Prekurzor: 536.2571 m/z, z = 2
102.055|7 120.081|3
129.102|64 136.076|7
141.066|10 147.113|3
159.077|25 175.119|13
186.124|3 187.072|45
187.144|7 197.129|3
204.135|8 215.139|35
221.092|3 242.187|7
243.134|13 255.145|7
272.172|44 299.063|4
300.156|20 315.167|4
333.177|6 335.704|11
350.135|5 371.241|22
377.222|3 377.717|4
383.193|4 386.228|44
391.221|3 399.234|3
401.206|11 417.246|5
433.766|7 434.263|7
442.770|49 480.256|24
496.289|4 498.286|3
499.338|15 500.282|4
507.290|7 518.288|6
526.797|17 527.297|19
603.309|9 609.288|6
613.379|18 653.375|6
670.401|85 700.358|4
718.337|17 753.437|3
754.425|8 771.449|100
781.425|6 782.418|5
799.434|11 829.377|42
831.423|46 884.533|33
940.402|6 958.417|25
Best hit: IEGYEFEGK
Assignment confidence: confident
Other candidates: none found
Molecular formula: C49H70N10O17; Precursor error: +7.1 ppm; Bond coverage: 7 of 8; Protein: Type-2 serine--tRNA ligase (serS, O30520); Protein positions: 48-56
Assignments:
147.113  y1
204.135  y2
333.177  y3
609.288  y5
829.377  y7
958.417  y8
243.134  b2
300.156  b3
129.102  y1-H2O
186.124  y2-H2O
315.167  y3-H2O
940.402  y8-H2O
215.139  a2
102.055  imm(E)
120.081  imm(F)
136.076  imm(Y)

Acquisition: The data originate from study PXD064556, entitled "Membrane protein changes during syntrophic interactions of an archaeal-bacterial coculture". Species in the dataset: Nitratidesulfovibrio vulgaris str. Hildenborough and Methanococcus maripaludis S2. The sample: treatment: monoculture; material: whole cells; medium: CCMA medium, anaerobic, 37 °C; time: stationary phase. Proteins were subjected to digestion with trypsin. Data were collected with HCD fragmentation on Orbitrap Exploris 480.